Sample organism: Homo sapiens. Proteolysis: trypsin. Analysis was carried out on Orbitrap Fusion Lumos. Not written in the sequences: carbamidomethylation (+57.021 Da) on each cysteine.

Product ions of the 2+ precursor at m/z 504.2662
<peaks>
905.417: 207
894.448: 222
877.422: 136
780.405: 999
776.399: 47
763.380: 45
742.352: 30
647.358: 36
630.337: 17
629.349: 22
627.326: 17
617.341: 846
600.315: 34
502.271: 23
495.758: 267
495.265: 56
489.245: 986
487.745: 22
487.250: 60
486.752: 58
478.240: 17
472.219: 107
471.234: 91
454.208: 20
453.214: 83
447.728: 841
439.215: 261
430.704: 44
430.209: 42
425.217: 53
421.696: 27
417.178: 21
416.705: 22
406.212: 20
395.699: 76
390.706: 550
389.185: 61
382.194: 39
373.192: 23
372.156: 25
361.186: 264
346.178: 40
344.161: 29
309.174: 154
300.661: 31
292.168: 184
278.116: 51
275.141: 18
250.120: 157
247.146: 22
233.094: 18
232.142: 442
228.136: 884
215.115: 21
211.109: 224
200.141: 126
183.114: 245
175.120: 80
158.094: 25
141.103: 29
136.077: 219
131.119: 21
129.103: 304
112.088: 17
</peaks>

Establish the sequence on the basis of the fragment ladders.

Precursor record: m/z 504.2662 | charge 2+ | neutral mass 1006.518 Da.

y series, read from the C-terminus, beginning at water plus a proton (19.018):
y1 175.120: +156.102 = R
y2 232.142: +57.022 = G
y3 361.186: +129.044 = E
y4 489.245: +128.059 = Q
y5 617.341: +128.096 = K
y6 780.405: +163.064 = Y
y7 894.448: +114.043 = N
Mass difference, last y ion to MH+: 113.08 = L/I

Here is the b series, read from the N-terminus and starting from a proton (1.007):
b2 228.136: +227.129 = tentatively A + R, or L/I + N, or Q + V, order unknown
b? 647.358: +419.222 = residues not identified by this step
b? 776.399: +129.041 = E
The whole peptide (MH+ - H2O) lies 213.12 above the last b ion, matching tentatively G + R, or N + V, order unknown

matched_peptide = LNYKQEGR; calculated_mass = 1006.520 Da. The mass differences alone cannot distinguish L from I.

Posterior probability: 99%
Fragment annotation: y1 = 175.12, y2 = 232.14, y3 = 361.19, y4 = 489.25, y5 = 617.34, y5²⁺ = 309.17, y6 = 780.41, y6²⁺ = 390.71, y7 = 894.45, y7²⁺ = 447.73, b2 = 228.14, b5 = 647.36, b6 = 776.40, y1-NH3 = 158.09, y2-NH3 = 215.12, y3-NH3 = 344.16, y4-H2O = 471.23, y4-NH3 = 472.22, y5-NH3 = 600.32, y5-NH3²⁺ = 300.66, y6-NH3 = 763.38, y6-NH3²⁺ = 382.19, y7-NH3 = 877.42, y7-NH3²⁺ = 439.22, b2-NH3 = 211.11, b3-H2O = 373.19, b4-NH3 = 502.27, b5-H2O = 629.35, a2 = 200.14, parent-H2O²⁺ = 495.27, parent-NH3²⁺ = 495.76, int(NY-CO) = 250.12, int(NY) = 278.12, int(YK) = 292.17, int(NYK) = 406.21, imm(R-NH3) = 112.09, imm(Y) = 136.08